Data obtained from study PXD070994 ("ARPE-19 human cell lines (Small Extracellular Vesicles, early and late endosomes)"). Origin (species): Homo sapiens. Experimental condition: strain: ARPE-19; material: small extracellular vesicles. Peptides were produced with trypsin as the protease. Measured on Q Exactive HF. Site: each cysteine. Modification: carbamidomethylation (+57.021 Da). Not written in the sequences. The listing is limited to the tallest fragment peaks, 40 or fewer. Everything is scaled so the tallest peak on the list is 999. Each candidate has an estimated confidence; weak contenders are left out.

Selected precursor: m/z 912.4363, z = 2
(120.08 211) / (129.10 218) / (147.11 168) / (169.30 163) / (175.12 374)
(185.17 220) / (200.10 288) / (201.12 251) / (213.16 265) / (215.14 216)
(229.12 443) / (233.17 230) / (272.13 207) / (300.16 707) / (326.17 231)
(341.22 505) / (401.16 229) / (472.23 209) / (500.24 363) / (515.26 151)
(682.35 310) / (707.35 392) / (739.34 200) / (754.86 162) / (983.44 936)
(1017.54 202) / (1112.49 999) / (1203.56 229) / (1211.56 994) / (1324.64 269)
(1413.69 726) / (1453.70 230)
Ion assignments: 1112.49 y10 | 1211.56 y11 | 983.44 y9 | 300.16 b3 | 229.12 b2 | 175.12 y1 | 500.24 b5 | 682.35 y6 | 1324.64 y12 | 213.16 internal IV | 201.12 a2 | 185.17 internal IV-CO | 272.13 internal EAA
Top hit: VEAAEIVEGEDSAYSVR (prob. 99%)
Modified residues: none
Molecular formula: C77H122N20O31
Theoretical neutral mass: 1822.8585 Da
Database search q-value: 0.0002
Organism: Homo sapiens
Residues whose order the peaks leave open: V1-E2, A4-E5, G9-D11, S12-V16